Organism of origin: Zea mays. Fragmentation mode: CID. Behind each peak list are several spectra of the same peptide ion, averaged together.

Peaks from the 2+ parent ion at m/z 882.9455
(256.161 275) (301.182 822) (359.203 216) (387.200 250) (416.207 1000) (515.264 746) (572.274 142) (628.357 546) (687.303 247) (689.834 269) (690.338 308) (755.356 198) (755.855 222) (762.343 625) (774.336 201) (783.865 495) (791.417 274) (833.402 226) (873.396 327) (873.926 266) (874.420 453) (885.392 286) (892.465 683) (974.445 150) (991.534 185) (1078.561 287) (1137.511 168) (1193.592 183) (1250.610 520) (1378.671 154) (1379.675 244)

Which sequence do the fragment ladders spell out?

The neutral mass calculated from the precursor m/z 882.9455 and charge 2+ is 1763.876 Da.

The y ions, taken from the C-terminus, build up from water plus a proton (19.018):
y 301.182: +282.164 = unidentified residues
y 416.207: +115.025 = D
y 628.357: +212.150 = maybe L/I + V; order not shown
y 791.417: +163.060 = Y
y 892.465: +101.048 = T
y 991.534: +99.069 = V
y 1078.561: +87.027 = S
y 1193.592: +115.031 = D
y 1378.671: +185.079 = maybe A + N, or G + Q; order not shown
Last y ion to whole peptide (MH+): 386.21 = unidentified residues

Beginning at a proton (1.007), read the b ions from the N-terminus:
b 256.161: +255.154 = maybe R + V; order not shown
b 387.200: +131.039 = M
b 515.264: +128.064 = Q
b 572.274: +57.010 = G
b 687.303: +115.029 = D
b 774.336: +87.033 = S
b 873.396: +99.060 = V
b 974.445: +101.049 = T
b 1137.511: +163.066 = Y
b 1250.610: +113.099 = L/I

From b 1250.610, y 416.207 and the neutral mass: 99.07 = V

Combined: [255.154]MQGDSVTYLVD[282.164]. These steps give only the mass of each gap. Leu and Ile weigh the same, so both are written L.

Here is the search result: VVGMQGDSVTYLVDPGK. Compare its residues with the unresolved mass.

- VVG: calculated 255.158, observed 255.154
- PGK: calculated 282.169, observed 282.164
Whole peptide: calculated 1763.876 Da, measured 1763.876.

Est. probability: 99%
Assignments: y3 +PGK at 301.182 | y4 +D at 416.207 | y6 +LV at 628.357 | y7 +Y at 791.417 | y8 +T at 892.465 | y9 +V at 991.534 | y10 +S at 1078.561 | y11 +D at 1193.592 | y13 +QG at 1378.671 | y13^2 at 689.834 | y14^2 +M at 755.356 | y15^2 +G at 783.865 | y16^2 +V at 833.402 | b3 +VVG at 256.161 | b4 +M at 387.200 | b5 +Q at 515.264 | b6 +G at 572.274 | b7 +D at 687.303 | b8 +S at 774.336 | b9 +V at 873.396 | b10 +T at 974.445 | b11 +Y at 1137.511 | b12 +L at 1250.610 | a4 at 359.203 | parent-H2O^2 at 873.926 | parent-NH3^2 at 874.420 | y13^2 isotope at 690.338 | y14^2 isotope at 755.855 | y13 isotope at 1379.675